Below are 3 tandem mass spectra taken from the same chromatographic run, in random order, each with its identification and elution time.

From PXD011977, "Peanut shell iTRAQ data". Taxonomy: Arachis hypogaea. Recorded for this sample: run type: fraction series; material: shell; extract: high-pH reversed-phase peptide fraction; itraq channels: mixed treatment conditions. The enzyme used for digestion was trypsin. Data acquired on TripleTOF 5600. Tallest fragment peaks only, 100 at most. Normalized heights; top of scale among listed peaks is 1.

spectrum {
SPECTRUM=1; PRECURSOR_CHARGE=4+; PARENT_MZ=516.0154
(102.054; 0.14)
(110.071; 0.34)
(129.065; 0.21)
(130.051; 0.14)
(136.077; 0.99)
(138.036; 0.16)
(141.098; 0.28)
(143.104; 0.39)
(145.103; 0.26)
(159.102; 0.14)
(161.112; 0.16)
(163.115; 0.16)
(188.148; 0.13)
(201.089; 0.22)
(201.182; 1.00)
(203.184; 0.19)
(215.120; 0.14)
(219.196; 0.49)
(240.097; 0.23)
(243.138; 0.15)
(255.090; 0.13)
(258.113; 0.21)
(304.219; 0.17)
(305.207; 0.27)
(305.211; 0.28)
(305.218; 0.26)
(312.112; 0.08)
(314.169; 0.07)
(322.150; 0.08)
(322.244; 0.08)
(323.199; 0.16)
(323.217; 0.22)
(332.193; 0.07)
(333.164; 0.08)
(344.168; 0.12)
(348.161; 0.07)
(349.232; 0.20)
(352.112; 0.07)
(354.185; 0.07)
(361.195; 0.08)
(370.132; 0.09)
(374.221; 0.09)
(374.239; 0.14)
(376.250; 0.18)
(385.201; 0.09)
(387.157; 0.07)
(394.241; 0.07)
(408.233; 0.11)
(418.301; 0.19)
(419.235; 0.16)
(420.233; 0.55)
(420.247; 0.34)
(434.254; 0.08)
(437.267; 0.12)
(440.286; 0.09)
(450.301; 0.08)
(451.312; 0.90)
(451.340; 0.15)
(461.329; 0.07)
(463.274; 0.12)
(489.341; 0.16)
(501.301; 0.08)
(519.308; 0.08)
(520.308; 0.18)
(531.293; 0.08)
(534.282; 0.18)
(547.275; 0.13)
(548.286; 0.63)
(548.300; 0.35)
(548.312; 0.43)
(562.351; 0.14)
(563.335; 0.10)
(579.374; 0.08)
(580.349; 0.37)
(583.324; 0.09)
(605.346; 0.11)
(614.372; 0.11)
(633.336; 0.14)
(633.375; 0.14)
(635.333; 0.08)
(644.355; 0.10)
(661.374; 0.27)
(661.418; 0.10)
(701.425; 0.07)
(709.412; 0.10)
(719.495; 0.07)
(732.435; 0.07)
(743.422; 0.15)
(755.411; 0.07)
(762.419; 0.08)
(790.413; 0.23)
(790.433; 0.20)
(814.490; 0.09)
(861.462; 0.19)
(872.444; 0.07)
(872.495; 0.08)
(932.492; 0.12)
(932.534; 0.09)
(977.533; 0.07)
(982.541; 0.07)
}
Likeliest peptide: [iTRAQ8plex]-N[Deamidated]QIEAAEQEYEK[iTRAQ8plex]
Confidence in the match: 95%
Labelled peaks: imm. Y = 136.08, y1 = 451.31, b1 = 420.23, y2 = 580.35, b2 = 548.30, tag ion = 305.21, b3 = 661.37, b4 = 790.43, b5 = 861.46, a2 = 520.31, y3 = 743.42, imm. E = 102.05, y2-H2O = 562.35, a3 = 633.38, b6 = 932.49, b3-NH3 = 644.36, y2-NH3 = 563.34, int IEAA = 385.20, a4 = 762.42, b2-NH3 = 531.29, y5-H2O = 982.54, y4 = 872.44, int IEA = 314.17
Elution time: 15.3 minutes

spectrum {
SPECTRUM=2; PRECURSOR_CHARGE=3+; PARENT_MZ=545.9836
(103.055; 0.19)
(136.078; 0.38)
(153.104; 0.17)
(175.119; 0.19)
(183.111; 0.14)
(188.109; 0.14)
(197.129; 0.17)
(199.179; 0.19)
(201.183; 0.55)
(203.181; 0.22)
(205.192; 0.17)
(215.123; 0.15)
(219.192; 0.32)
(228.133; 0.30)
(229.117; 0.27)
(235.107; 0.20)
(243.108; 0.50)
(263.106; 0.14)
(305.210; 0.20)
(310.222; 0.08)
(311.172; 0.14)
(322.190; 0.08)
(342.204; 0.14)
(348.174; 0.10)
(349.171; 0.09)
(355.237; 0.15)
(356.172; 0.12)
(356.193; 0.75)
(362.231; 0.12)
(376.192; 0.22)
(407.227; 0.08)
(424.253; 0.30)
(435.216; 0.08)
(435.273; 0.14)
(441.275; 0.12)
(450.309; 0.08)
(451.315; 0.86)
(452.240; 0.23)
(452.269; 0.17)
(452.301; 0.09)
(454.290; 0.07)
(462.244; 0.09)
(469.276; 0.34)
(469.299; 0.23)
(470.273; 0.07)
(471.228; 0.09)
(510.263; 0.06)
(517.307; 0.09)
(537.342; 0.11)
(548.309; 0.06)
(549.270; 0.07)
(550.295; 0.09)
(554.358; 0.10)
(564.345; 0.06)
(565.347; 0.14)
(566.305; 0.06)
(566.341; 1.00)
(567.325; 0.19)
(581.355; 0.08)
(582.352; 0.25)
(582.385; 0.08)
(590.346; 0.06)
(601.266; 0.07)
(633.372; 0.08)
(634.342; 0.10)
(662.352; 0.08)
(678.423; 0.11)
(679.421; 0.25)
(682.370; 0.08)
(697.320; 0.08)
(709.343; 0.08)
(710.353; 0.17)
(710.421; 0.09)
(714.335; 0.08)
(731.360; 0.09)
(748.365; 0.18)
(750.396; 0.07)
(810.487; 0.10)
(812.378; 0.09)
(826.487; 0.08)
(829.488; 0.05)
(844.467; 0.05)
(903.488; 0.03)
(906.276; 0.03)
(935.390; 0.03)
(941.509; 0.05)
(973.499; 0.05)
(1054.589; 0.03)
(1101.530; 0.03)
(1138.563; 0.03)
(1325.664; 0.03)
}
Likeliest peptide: INQLIIDFLDK[iTRAQ8plex]
Confidence in the match: 99%
Labelled peaks: y2 = 566.34, y1 = 451.32, b3 = 356.19, b4 = 469.28, b2 = 228.13, b5 = 582.35, y3 = 679.42, b4-NH3 = 452.24, tag ion = 305.21, int QLI = 355.24, b5-NH3 = 565.35, int IID = 342.20, a4 = 441.28, b6-NH3 = 678.42, b7 = 810.49, a5 = 554.36, y5-H2O(2+) = 462.24, y4 = 826.49, y9(3+) = 470.27, b5-H2O = 564.35, y5 = 941.51, y6 = 1054.59
Elution time: 50.1 minutes

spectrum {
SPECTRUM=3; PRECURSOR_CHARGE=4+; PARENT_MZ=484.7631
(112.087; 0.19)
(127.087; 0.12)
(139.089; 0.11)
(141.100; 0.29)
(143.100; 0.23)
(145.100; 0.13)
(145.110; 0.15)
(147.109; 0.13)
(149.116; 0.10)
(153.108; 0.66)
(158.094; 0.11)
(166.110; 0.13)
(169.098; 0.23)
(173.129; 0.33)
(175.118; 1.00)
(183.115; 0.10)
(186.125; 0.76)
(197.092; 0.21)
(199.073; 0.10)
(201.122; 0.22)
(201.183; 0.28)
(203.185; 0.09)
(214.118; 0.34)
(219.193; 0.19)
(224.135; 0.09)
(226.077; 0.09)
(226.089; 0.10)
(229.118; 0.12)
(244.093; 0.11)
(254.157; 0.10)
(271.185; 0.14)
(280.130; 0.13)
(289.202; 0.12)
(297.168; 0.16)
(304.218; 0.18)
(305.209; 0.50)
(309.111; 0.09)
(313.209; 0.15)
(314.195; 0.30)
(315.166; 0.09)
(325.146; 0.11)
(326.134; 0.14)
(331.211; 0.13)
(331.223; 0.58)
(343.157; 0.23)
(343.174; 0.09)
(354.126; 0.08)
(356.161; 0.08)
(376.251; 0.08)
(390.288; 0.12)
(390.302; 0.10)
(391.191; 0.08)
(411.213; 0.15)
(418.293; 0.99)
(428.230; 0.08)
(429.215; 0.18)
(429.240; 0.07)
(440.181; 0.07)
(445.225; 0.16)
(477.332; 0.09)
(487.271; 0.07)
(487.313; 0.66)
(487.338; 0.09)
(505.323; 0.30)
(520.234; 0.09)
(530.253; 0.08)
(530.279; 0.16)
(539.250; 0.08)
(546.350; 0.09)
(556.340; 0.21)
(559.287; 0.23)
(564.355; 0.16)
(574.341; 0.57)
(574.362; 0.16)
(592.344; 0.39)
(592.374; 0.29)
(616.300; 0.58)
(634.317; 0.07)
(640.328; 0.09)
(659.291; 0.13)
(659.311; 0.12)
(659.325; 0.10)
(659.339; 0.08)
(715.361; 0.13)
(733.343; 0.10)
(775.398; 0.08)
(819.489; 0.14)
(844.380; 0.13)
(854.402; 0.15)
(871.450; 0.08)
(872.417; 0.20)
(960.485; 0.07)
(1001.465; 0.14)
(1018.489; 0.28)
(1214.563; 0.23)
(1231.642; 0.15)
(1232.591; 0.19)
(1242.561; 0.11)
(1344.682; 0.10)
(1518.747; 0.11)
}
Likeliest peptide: [iTRAQ8plex]-LSSINVENVETN[Deamidated]RR
Confidence in the match: 99%
Labelled peaks: y1 = 175.12, b1 = 418.29, int NV-CO = 186.13, b2-H2O = 487.31, y10(2+) = 616.30, y2 = 331.22, b3-H2O = 574.34, tag ion = 305.21, int NV = 214.12, int SI-CO = 173.13, b2 = 505.32, y2-NH3 = 314.20, b3 = 592.37, y8 = 1018.49, y9(2+) = 559.29, int NVE = 343.16, y10-NH3 = 1214.56, int SI = 201.12, y7-NH3 = 872.42, imm. R-NH3 = 112.09, y3-NH3 = 429.22, y4-NH3 = 530.28, y7(2+) = 445.23, a3 = 564.36, y2-H2O = 313.21, y10 = 1231.64, y10(3+) = 411.21, b5 = 819.49, y8-NH3 = 1001.47, y2(2+) = 166.11, y5-NH3 = 659.31, int VE = 229.12, int EN = 244.09, int NVE-H2O = 325.15, y1-NH3 = 158.09, y13 = 1518.75, int SI-H2O = 183.12, y11 = 1344.68, a1 = 390.30, int EN-H2O = 226.08, int SIN = 315.17, a2 = 477.33, y3-H2O = 428.23, y6 = 775.40, y7-H2O = 871.45
Elution time: 18.6 minutes